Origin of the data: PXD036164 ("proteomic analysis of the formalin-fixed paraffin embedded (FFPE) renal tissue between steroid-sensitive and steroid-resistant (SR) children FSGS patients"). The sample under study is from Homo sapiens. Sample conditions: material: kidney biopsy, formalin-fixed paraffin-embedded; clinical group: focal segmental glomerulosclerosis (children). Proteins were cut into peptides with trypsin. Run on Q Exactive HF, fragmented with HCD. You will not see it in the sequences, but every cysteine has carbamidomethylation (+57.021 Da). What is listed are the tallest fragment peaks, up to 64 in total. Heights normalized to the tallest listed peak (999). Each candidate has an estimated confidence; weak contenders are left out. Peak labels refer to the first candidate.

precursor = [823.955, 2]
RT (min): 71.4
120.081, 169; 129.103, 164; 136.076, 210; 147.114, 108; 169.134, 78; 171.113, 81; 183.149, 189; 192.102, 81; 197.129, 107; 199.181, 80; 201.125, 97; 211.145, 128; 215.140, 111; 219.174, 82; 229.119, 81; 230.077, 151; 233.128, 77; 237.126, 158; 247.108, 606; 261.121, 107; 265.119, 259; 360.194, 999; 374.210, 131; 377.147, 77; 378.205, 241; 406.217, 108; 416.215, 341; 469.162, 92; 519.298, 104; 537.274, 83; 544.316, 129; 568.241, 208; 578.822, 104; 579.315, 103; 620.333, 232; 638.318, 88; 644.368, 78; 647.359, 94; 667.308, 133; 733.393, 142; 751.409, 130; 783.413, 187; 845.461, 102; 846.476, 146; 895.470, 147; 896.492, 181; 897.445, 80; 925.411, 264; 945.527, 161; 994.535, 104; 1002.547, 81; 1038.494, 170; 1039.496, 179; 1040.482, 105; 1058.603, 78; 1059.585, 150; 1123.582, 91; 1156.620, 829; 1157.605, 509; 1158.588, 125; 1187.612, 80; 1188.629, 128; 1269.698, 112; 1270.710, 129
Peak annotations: b3-H2O = 360.194 | y9 = 1156.620 | b2-H2O = 247.108 | b2 = 265.119 | b3 = 378.205 | immonium Y = 136.076 | internal-LP-CO = 183.149 | y6 = 783.413 | y7 = 896.492 | y1-H2O = 129.103 | a2 = 237.126 | b7-H2O = 846.476 | b6-H2O = 733.393 | internal-LPY = 374.210 | b6 = 751.409 | y10 13C = 1270.710 | internal-LP = 211.145 | y10 = 1269.698 | internal-TL = 215.140 | y3 = 406.217 | y1 = 147.114 | internal-TL-H2O = 197.129 | y4 = 519.298 | internal-PYLYT = 638.318 | internal-PYLY = 537.274
Ranking:
#1 YTLLPYLYTLMQK (firm, 99%)
Theoretical neutral mass: 1645.8790 Da; Explained intensity: 52%; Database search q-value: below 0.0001; Organism: Homo sapiens; Order not shown by the fragments: Y1-T2, P5-Y6, Y8-T9, M11-Q12